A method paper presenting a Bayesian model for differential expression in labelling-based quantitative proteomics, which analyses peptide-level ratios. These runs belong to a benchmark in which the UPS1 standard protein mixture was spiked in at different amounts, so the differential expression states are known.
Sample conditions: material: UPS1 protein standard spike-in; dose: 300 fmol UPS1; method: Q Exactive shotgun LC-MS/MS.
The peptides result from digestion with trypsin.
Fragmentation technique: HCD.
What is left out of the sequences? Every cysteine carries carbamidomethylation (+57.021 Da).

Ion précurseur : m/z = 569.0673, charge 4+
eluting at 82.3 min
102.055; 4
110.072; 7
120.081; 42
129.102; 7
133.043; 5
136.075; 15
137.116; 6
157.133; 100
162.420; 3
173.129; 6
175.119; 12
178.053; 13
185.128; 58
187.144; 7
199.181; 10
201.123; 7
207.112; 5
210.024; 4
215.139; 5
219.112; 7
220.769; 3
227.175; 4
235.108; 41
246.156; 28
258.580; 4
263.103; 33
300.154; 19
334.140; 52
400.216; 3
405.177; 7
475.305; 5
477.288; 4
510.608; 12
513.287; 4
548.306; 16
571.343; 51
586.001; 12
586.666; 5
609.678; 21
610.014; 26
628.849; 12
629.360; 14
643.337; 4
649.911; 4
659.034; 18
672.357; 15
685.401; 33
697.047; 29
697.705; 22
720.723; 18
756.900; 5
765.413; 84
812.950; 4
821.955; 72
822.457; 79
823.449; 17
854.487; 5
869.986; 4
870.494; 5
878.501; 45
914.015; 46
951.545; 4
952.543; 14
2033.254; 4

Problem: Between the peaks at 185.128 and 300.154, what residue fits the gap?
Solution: The distance between the peaks is 115.026, which fits the residue mass of aspartate (D), 115.027.

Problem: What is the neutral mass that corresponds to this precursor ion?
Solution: 2272.240 Da, where the mass equals 4 times (m/z − 1.00728).

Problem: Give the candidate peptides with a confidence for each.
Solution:
* LADFALLCLDGKRKPVTEAR, 99%

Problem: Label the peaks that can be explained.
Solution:
102.055,E immonium
120.081,F immonium
133.043,C(cam) immonium
157.133,a2
173.129,VT-CO internal
175.119,y1
185.128,b2
199.181,LL-CO internal
201.123,VT internal
219.112,FA internal
227.175,LL internal
235.108,DF-CO internal
246.156,y2
263.103,DF internal
300.154,b3
334.140,ADF internal
405.177,ADFA internal
510.608,y13+++
548.306,y14+++
571.343,y10++
586.001,y15+++
609.678,y16+++
610.014,y16+++ iso1
685.401,y12++
697.047,y18+++
720.723,y19+++
756.900,y13-NH3++
765.413,y13++
812.950,y14-H2O++
821.955,y14++
822.457,y14++ iso1
869.986,y15-NH3++
870.494,y15-NH3++ iso1
878.501,y15++
914.015,y16++

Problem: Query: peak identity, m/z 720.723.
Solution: m/z 720.723 is due to y19+++, that is, the last 19 residues (ADFALLCLDGKRKPVTEAR), charge 3+.

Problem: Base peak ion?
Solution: The m/z 157.133 peak is a2, meaning the first 2 residues (LA), charge 1+, minus CO.